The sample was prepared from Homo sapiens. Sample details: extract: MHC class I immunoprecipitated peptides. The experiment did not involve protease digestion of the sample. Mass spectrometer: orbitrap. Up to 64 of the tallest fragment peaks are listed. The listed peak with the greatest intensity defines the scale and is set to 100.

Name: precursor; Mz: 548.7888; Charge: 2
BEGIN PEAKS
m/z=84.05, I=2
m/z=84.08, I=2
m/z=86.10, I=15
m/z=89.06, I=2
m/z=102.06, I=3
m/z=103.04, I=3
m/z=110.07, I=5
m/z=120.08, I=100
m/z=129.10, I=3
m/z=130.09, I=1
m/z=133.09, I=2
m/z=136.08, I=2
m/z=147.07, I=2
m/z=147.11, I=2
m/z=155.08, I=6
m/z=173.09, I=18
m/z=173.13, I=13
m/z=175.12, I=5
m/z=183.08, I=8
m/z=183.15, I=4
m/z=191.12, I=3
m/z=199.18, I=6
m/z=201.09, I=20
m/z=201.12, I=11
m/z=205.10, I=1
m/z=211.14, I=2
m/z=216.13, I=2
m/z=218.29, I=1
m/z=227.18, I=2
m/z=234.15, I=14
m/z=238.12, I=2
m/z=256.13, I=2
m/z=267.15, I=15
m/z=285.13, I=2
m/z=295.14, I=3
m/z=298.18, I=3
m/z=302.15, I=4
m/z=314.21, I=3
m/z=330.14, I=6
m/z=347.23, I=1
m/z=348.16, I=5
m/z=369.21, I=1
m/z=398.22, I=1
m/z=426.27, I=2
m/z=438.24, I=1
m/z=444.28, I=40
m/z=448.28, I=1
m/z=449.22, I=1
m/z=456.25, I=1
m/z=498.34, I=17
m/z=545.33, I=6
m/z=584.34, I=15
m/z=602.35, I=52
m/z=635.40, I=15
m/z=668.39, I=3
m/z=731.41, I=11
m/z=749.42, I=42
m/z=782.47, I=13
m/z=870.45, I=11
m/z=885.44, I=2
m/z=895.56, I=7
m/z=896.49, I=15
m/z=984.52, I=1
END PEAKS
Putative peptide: EAFFGTPISK
Estimated confidence: near certain
Calculated monoisotopic mass: 1095.5601 Da
Error: +2.7 ppm
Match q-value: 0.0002
Source protein: Protein ELYS (AHCTF1, Q8WYP5)
Location: 1100-1109
Taxon: Homo sapiens
Observed mass: 1095.563 Da
Residues the ladder does not order: E1-A2
Matched peaks: 120.08 imm(F), 602.35 y6, 749.42 y7, 444.28 y4, 201.09 b2, 173.09 a2, 86.10 imm(L/I), 584.34 y6-H2O, 896.49 y8, 267.15 int. FF-CO, 234.15 y2, 173.13 int. IS-CO, 731.41 y7-H2O, 201.12 int. IS, 183.08 b2-H2O, 545.33 y5, 330.14 b3-H2O, 348.16 b3, 183.15 int. PI-CO, 102.06 a1, 129.10 y1-H2O, 298.18 int. PIS, 295.14 int. FF, 211.14 int. PI, 147.11 y1, 216.13 y2-H2O, 238.12 int. GTP-H2O, 256.13 int. GTP, 84.05 imm(E-H2O), 426.27 y4-H2O, 84.08 imm(K-NH3), 130.09 y1-NH3, 347.23 y3, 205.10 int. FG, 369.21 int. GTPI